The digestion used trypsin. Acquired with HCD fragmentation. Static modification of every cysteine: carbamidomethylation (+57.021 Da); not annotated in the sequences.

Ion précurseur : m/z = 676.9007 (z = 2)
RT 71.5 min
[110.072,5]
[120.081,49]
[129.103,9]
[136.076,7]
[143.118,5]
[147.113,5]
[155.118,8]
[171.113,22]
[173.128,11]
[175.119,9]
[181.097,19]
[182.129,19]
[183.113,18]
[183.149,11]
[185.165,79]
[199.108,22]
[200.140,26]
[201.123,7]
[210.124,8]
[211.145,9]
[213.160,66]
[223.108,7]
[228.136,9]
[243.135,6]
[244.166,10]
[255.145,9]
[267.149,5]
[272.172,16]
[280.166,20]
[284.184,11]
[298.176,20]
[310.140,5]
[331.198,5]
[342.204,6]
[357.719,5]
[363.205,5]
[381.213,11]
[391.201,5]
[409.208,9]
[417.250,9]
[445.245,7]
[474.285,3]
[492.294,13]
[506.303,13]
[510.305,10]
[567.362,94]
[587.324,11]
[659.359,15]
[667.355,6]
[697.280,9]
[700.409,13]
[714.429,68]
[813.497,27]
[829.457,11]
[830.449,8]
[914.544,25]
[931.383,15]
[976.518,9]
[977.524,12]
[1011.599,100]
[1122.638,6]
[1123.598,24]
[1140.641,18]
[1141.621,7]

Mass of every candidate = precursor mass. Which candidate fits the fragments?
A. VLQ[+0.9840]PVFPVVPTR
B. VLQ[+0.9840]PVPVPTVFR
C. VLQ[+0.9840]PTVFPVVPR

Which one? C, VLQ[+0.9840]PTVFPVVPR. Count of matched b and y ions: 7 for A, 7 for B and 12 for C.

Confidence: very strong, 99%
Explained peaks: 120.081 (Imm-F), 171.113 (PT-CO internal), 173.128 (TV-CO internal), 175.119 (y(1)), 181.097 (PT-H2O internal), 183.113 (TV-H2O internal), 185.165 (a(2)), 199.108 (PT internal), 201.123 (TV internal), 213.160 (b(2)), 243.135 (LQ[+0.9840] internal), 255.145 (y(2)-NH3), 272.172 (y(2)), 280.166 (PTV-H2O internal), 298.176 (PTV internal), 342.204 (b(3)), 357.719 (y(6)++), 445.245 (PTVF internal), 506.303 (y(9)++), 567.362 (y(5)), 714.429 (y(6)), 813.497 (y(7)), 914.544 (y(8)), 1011.599 (y(9)), 1122.638 (y(10)-H2O), 1140.641 (y(10))